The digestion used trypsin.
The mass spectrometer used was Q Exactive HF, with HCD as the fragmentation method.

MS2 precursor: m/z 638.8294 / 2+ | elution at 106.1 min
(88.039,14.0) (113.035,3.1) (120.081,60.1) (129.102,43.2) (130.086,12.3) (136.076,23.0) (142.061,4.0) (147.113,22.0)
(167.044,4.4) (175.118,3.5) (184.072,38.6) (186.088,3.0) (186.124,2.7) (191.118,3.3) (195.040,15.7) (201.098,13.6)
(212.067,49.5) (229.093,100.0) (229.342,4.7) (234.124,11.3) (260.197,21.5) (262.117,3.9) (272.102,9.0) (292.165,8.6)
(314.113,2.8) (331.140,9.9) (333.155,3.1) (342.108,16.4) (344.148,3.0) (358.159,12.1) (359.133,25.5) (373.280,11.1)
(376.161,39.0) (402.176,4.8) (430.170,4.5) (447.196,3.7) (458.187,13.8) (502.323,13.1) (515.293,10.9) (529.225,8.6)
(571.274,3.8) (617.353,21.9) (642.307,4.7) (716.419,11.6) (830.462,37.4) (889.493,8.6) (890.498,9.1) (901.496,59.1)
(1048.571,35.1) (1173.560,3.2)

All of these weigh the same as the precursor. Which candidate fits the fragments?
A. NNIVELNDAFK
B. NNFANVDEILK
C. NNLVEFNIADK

Best fit: B
Matched b and y ion counts: 3 for A, 12 for B and 3 for C.

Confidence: very strong, 99%
Peak identities:
y1	147.113
y2	260.197
y3	373.280
y4	502.323
y5	617.353
y6	716.419
y7	830.462
y8	901.496
y9	1048.571
b2	229.093
b3	376.161
b4	447.196
y1-H2O	129.102
y1-NH3	130.086
b2-NH3	212.067
b3-NH3	359.133
b4-NH3	430.170
a2	201.098
internal AN	186.088
internal NF-CO	234.124
internal NF	262.117
internal NFA	333.155
internal VDE	344.148
internal DEI	358.159
internal NVDE	458.187
Imm-D	88.039
Imm-F	120.081